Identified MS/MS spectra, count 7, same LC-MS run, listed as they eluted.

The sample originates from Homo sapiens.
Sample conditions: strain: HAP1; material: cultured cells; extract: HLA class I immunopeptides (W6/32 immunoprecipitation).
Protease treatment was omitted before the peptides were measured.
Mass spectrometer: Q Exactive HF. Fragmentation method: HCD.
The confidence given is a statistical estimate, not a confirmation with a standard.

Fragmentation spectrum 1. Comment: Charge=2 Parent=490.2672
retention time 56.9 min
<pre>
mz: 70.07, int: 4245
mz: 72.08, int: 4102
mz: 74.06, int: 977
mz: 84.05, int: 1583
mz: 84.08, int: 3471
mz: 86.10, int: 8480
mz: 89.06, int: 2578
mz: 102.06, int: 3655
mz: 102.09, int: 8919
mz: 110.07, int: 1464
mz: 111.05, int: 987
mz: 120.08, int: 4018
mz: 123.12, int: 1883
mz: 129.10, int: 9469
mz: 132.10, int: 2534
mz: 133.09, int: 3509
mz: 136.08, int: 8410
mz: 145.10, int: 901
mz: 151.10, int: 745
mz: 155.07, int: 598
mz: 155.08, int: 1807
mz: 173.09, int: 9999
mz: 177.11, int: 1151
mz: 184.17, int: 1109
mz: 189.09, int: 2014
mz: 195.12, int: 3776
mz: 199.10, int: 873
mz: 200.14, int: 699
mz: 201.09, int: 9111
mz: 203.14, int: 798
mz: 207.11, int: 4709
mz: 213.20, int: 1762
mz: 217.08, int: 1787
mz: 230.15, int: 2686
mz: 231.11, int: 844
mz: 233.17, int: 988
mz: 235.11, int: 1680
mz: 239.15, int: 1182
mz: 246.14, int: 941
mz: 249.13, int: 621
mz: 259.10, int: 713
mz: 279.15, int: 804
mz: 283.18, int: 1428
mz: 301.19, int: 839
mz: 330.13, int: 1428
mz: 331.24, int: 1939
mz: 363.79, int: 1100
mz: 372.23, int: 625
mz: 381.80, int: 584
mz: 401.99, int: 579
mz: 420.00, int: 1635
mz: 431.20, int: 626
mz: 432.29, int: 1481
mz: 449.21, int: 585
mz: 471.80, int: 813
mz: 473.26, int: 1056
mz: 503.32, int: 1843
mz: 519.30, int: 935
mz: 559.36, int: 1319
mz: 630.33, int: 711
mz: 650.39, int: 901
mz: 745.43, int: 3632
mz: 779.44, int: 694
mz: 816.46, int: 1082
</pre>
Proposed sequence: AEEFATKAL (0.90)
Precursor error: +18.0 ppm
Explained intensity: 38%
Backbone bonds with an ion: 7 of 8
Ions assigned:
| m/z | ion |
|---|---|
| 74.06 | imm T |
| 84.05 | imm E-H2O |
| 84.08 | imm K-NH3 |
| 86.10 | imm L/I |
| 102.06 | imm E |
| 120.08 | imm F |
| 132.10 | y1 |
| 173.09 | a2 |
| 201.09 | b2 |
| 203.14 | y2 |
| 283.18 | int(ATK-H2O) |
| 301.19 | int(ATK) |
| 330.13 | b3 |
| 331.24 | y3 |
| 372.23 | int(ATKA) |
| 432.29 | y4 |
| 449.21 | int(EFAT) |
| 503.32 | y5 |
| 650.39 | y6 |
| 779.44 | y7 |

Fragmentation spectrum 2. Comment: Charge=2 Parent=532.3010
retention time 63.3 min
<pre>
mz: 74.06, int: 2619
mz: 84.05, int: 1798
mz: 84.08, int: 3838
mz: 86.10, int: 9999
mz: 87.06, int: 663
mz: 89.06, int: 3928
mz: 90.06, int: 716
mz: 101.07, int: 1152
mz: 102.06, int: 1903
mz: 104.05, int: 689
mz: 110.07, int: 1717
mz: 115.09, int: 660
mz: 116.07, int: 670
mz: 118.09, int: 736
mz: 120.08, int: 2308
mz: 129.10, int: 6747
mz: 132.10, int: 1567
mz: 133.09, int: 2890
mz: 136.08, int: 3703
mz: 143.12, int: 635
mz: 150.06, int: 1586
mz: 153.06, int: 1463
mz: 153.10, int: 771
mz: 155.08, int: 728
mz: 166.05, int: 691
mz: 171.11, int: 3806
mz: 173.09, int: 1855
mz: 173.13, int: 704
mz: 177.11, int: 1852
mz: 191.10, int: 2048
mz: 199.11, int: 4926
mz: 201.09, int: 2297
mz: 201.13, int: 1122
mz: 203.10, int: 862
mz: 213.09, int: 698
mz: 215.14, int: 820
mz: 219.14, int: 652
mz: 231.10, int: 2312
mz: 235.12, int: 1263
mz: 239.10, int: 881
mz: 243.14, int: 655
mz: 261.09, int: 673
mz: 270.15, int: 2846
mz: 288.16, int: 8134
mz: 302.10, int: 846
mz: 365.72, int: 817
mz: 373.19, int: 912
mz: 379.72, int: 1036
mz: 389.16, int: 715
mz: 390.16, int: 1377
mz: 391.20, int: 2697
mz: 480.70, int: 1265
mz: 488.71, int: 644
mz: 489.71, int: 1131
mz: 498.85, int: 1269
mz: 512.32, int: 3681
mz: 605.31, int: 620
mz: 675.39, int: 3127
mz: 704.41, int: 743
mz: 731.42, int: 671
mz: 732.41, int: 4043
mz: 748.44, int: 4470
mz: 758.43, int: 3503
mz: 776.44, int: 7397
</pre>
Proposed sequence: RLLEYTPTA (0.99)
Precursor error: +15.5 ppm
Explained intensity: 44%
Backbone bonds with an ion: 5 of 8
Ions assigned:
| m/z | ion |
|---|---|
| 74.06 | imm T |
| 84.05 | imm E-H2O |
| 86.10 | imm L/I |
| 90.06 | y1 |
| 102.06 | imm E |
| 136.08 | imm Y |
| 173.09 | y2-H2O |
| 191.10 | y2 |
| 270.15 | y3-H2O |
| 288.16 | y3 |
| 379.72 | b6-H2O 2+ |
| 512.32 | b4 |
| 675.39 | b5 |
| 748.44 | a6 |
| 758.43 | b6-H2O |
| 776.44 | b6 |

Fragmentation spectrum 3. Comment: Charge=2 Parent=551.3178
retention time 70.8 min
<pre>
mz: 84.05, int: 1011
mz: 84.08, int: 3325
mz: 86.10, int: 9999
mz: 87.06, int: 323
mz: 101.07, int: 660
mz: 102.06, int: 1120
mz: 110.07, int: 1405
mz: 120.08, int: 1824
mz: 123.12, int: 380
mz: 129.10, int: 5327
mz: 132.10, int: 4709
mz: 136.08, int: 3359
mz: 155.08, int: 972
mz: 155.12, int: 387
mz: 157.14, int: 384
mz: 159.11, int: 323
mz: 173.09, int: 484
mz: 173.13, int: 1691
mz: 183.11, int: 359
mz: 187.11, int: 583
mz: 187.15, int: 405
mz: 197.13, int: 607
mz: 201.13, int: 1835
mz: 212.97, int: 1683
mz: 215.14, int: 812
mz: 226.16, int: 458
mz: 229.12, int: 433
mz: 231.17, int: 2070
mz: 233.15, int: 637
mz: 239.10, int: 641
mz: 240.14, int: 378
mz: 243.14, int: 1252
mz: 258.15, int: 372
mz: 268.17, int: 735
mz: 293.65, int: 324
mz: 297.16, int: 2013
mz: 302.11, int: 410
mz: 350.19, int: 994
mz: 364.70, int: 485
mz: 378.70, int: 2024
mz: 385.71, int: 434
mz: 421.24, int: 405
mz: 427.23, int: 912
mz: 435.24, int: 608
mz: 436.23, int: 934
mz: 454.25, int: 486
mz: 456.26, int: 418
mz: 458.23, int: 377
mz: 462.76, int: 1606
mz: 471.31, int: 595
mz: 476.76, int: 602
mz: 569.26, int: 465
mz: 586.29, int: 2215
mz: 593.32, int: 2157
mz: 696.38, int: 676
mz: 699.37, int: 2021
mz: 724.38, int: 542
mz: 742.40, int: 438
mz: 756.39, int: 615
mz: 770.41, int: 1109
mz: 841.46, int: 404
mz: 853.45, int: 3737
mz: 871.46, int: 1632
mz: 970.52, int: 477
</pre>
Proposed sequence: KEEAQLATVL (0.99)
Precursor error: +12.1 ppm
Explained intensity: 55%
Backbone bonds with an ion: 7 of 9
Ions assigned:
| m/z | ion |
|---|---|
| 84.05 | imm E-H2O |
| 84.08 | imm K-NH3 |
| 86.10 | imm L/I |
| 101.07 | imm Q |
| 102.06 | imm E |
| 132.10 | y1 |
| 155.08 | int(AT-H2O) |
| 173.09 | int(AT) |
| 173.13 | int(TV-CO) |
| 183.11 | int(TV-H2O) |
| 201.13 | int(TV) |
| 231.17 | y2 |
| 240.14 | b2-H2O |
| 258.15 | b2 |
| 293.65 | b5 2+ |
| 350.19 | b6 2+ |
| 385.71 | b7 2+ |
| 427.23 | b8-H2O 2+ |
| 436.23 | b8 2+ |
| 458.23 | b4 |
| 476.76 | b9-H2O 2+ |
| 569.26 | b5-NH3 |
| 586.29 | b5 |
| 699.37 | b6 |
| 770.41 | b7 |
| 853.45 | b8-H2O |
| 871.46 | b8 |

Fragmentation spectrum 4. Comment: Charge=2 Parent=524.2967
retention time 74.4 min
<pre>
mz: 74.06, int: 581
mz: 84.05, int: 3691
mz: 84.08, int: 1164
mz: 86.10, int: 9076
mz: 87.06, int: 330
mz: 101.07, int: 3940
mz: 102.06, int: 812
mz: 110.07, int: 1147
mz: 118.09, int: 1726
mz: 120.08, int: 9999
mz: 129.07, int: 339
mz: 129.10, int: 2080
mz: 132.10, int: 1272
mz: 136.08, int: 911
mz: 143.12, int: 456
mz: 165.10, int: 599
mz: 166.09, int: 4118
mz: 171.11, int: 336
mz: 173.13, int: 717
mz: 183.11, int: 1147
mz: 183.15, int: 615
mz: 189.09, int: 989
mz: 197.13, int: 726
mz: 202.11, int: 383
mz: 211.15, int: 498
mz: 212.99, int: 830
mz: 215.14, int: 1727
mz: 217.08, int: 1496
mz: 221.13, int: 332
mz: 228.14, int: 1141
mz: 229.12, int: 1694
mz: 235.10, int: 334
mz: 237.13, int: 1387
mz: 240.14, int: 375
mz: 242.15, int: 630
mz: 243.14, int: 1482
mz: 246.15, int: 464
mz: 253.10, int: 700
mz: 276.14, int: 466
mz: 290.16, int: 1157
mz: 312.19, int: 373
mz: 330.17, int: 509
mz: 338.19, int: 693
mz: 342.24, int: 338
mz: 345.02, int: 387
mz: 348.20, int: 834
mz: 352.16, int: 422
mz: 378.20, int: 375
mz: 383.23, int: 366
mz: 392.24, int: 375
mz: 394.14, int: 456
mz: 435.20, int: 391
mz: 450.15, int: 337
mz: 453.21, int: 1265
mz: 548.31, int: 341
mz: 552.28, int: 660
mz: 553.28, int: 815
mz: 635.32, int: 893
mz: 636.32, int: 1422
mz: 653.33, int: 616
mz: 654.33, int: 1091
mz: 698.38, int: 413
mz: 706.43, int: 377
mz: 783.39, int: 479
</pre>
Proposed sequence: LEEKPTIAF (0.99)
Precursor error: +13.4 ppm
Explained intensity: 48%
Backbone bonds with an ion: 5 of 8
Ions assigned:
| m/z | ion |
|---|---|
| 74.06 | imm T |
| 84.05 | imm E-H2O |
| 84.08 | imm K-NH3 |
| 86.10 | imm L/I |
| 102.06 | imm E |
| 120.08 | imm F |
| 166.09 | y1 |
| 215.14 | a2 |
| 237.13 | y2 |
| 243.14 | b2 |
| 290.16 | b5-H2O 2+ |
| 312.19 | int(PTI) |
| 383.23 | int(PTIA) |
| 548.31 | y5 |
| 698.38 | b6 |

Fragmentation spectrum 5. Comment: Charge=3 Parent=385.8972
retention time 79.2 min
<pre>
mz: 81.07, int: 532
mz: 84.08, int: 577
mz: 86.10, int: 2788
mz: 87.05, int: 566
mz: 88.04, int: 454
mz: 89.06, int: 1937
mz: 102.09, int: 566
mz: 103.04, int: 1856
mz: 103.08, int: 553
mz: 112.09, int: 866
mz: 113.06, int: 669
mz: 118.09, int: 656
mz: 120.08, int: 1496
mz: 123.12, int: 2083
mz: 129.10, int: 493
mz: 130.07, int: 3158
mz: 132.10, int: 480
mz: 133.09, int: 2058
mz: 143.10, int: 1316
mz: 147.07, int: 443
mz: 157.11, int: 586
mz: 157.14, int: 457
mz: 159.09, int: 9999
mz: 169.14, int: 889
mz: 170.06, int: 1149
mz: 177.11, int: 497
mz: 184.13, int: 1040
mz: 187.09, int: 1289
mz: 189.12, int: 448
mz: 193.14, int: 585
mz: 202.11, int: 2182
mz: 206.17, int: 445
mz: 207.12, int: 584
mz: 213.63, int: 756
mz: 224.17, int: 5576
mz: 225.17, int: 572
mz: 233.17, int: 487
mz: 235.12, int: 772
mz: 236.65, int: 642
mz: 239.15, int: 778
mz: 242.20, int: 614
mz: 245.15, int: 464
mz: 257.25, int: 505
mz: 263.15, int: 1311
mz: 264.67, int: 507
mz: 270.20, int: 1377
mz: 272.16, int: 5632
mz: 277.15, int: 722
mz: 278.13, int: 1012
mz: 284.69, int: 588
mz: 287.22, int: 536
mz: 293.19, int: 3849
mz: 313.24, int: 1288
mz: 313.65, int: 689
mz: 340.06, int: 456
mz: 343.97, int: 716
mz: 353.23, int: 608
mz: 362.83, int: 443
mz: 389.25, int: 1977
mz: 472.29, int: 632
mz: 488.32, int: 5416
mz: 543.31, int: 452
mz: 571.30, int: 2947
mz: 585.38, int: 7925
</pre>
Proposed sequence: RLDWPVRTL (0.98)
Precursor error: +11.9 ppm
Explained intensity: 43%
Backbone bonds with an ion: 5 of 8
Ions assigned:
| m/z | ion |
|---|---|
| 86.10 | imm L/I |
| 88.04 | imm D |
| 112.09 | imm R-NH3 |
| 132.10 | y1 |
| 159.09 | imm W |
| 242.20 | a2 |
| 270.20 | b2 |
| 277.15 | b4-H2O 2+ |
| 293.19 | y5 2+ |
| 353.23 | int(PVR) |
| 389.25 | y3 |
| 488.32 | y4 |
| 543.31 | a4 |
| 571.30 | b4 |
| 585.38 | y5 |

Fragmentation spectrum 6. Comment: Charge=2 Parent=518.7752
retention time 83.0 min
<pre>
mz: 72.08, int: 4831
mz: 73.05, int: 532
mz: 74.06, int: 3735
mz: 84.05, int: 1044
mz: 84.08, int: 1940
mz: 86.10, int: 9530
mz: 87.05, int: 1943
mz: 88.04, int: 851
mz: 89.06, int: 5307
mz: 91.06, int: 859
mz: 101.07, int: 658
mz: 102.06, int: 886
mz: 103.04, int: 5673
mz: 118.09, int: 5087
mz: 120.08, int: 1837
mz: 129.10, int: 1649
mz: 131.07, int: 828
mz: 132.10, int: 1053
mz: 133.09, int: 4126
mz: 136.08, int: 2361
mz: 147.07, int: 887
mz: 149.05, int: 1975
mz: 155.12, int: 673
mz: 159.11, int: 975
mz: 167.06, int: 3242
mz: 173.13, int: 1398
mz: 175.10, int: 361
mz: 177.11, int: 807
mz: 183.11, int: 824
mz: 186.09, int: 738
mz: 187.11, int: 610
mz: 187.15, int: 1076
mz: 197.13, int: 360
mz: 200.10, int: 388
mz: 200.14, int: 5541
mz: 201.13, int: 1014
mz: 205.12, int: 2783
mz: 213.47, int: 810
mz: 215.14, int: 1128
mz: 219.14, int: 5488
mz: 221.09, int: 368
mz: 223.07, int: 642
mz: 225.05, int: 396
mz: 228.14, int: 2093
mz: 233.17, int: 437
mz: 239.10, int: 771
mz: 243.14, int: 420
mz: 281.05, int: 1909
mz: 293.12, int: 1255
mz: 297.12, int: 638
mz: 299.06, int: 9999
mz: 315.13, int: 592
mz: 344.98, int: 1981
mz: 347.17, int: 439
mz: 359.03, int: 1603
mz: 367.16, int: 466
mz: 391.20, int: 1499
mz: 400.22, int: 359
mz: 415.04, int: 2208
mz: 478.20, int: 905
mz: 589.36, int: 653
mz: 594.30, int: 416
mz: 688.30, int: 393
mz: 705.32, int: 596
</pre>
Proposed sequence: NLYEGQITV (0.99)
Precursor error: +11.7 ppm
Explained intensity: 40%
Backbone bonds with an ion: 5 of 8
Ions assigned:
| m/z | ion |
|---|---|
| 72.08 | imm V |
| 74.06 | imm T |
| 84.05 | imm E-H2O |
| 86.10 | imm L/I |
| 101.07 | imm Q |
| 102.06 | imm E |
| 118.09 | y1 |
| 136.08 | imm Y |
| 200.14 | a2 |
| 201.13 | y2-H2O |
| 219.14 | y2 |
| 228.14 | b2 |
| 297.12 | int(EGQ-H2O) |
| 315.13 | int(EGQ) |
| 391.20 | b3 |
| 400.22 | int(GQIT) |
| 478.20 | int(YEGQ) |
| 688.30 | b6-NH3 |
| 705.32 | b6 |

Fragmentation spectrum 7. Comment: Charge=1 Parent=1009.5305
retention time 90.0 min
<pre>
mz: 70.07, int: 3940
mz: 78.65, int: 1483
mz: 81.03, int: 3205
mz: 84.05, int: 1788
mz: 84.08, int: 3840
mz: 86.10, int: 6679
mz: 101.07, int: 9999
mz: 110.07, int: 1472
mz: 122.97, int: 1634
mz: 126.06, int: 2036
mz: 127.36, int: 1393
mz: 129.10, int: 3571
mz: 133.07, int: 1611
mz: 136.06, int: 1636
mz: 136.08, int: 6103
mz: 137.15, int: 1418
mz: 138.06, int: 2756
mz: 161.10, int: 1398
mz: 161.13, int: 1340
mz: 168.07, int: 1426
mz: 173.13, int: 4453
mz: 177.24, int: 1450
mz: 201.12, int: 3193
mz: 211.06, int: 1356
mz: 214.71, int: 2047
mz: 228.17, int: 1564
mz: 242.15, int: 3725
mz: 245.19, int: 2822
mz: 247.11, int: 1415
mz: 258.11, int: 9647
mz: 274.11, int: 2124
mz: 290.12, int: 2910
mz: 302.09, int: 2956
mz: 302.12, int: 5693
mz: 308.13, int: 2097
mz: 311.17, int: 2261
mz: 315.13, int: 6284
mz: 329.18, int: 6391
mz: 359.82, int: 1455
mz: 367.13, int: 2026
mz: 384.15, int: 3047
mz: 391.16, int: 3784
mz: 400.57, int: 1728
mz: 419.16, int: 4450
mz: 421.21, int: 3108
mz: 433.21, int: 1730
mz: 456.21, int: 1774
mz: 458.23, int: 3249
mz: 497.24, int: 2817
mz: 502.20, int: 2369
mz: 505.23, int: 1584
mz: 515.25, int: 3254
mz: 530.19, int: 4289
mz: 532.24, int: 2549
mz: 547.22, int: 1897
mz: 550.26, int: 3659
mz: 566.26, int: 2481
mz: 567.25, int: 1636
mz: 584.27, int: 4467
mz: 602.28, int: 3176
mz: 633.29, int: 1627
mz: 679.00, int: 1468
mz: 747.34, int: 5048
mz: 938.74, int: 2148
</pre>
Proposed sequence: SLQEGSYLL (0.99)
Precursor error: +10.3 ppm
Explained intensity: 42%
Backbone bonds with an ion: 6 of 8
Ions assigned:
| m/z | ion |
|---|---|
| 84.05 | imm E-H2O |
| 86.10 | imm L/I |
| 101.07 | imm Q |
| 136.08 | imm Y |
| 173.13 | a2 |
| 201.12 | b2 |
| 245.19 | y2 |
| 274.11 | int(EGS) |
| 290.12 | int(GSY-H2O) |
| 308.13 | int(GSY) |
| 315.13 | int(QEG) |
| 329.18 | b3 |
| 421.21 | int(GSYL) |
| 458.23 | b4 |
| 497.24 | b5-H2O |
| 515.25 | b5 |
| 584.27 | b6-H2O |
| 602.28 | b6 |
| 747.34 | b7-H2O |